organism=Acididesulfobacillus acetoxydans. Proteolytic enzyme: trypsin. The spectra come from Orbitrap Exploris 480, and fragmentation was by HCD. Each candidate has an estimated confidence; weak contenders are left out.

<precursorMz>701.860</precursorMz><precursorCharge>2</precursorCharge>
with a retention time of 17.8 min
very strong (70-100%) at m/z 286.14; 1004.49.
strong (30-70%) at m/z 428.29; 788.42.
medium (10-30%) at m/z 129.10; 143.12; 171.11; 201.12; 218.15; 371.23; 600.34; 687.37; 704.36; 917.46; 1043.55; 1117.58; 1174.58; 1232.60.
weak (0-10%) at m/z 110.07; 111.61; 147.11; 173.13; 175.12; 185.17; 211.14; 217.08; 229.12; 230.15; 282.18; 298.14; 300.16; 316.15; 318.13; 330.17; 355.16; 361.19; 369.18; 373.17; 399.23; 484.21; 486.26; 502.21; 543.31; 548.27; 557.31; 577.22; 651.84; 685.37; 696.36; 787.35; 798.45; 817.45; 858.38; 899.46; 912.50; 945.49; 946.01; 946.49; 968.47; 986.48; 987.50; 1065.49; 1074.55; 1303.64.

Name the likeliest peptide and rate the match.
VADISETSGDPLAK, probability 99%

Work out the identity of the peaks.
mz,ion
129.10,y1-H2O
143.12,a2
147.11,y1
171.11,b2
201.12,y2-NH3
211.14,internal-PL
217.08,internal-SE
218.15,y2
229.12,internal-DI
282.18,internal-PLA
286.14,b3
298.14,internal-DIS-H2O
300.16,internal-ADI
316.15,internal-DIS
318.13,internal-SET
371.23,a4
399.23,b4
428.29,y4
486.26,b5
543.31,y5
600.34,y6
687.37,y7
788.42,y8
917.46,y9
986.48,y10-H2O
1004.49,y10
1117.58,y11
1232.60,y12
1303.64,y13
Probable co-eluting peptide: SIEEQIGVSENAK (2+), giving b3 330.17, y5 548.27, y7 704.36, y8 817.45, y10 1074.55